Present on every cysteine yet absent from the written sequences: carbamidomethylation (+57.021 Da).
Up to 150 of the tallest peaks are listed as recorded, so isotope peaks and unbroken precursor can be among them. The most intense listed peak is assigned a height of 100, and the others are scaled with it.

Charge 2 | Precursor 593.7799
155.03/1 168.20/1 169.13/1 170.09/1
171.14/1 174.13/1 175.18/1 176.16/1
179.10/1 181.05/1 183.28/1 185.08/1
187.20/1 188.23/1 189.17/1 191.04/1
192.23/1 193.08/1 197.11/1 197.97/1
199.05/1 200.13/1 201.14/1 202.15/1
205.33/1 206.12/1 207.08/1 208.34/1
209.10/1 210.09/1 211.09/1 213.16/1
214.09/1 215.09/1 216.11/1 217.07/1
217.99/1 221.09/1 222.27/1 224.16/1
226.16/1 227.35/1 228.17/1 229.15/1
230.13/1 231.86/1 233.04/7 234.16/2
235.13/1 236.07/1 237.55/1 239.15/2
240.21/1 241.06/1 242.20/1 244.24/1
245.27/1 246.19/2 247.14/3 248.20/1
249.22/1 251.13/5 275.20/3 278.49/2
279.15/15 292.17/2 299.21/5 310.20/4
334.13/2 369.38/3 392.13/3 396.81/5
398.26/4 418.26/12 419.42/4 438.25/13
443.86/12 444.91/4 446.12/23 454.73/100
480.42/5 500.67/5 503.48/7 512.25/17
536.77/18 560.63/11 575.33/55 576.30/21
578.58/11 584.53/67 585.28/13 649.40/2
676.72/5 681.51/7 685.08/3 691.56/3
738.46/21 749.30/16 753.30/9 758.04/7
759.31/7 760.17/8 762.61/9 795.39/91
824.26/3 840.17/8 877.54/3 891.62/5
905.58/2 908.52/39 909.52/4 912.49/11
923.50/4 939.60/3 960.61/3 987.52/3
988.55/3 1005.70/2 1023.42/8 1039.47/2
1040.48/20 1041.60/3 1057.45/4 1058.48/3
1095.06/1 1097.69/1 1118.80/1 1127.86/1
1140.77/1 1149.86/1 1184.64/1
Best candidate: YDIGYHYQK 0.99
Modified residues: none
Theoretical neutral mass: 1185.5455 Da
Precursor error: -0.2 ppm
Intensity explained: 61%
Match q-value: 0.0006
Protein: Heme oxygenase (staphylobilin-producing) 2 (isdI, A6QDF1)
Species: Staphylococcus aureus
Stretches of unproven order: Y1-D2
Annotation: 275.20 (y2 +QK), 438.25 (y3 +Y), 575.33 (y4 +H), 738.46 (y5 +Y), 795.39 (y6 +G), 398.26 (y6^2), 908.52 (y7 +I), 454.73 (y7^2), 279.15 (b2 +YD), 392.13 (b3 +I), 749.30 (b6 +GYH), 912.49 (b7 +Y), 1040.48 (b8 +Q), 251.13 (a2), 1023.42 (b8-NH3 or y8), 584.53 (p-H2O^2), 576.30 (y4 iso1), 909.52 (y7 iso1), 1041.60 (b8 iso1)

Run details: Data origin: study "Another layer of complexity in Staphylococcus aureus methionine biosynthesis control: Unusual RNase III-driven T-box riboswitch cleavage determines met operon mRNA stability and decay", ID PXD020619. Source species: Staphylococcus aureus subsp. aureus str. Newman. Sample details: strain: Newman; material: cells; medium: chemically defined medium without methionine; treatment: methionine addition after methionine deprivation; dose: 10 mM methionine. The proteins had been digested by trypsin. Fragment m/z values are accurate only to about 0.5.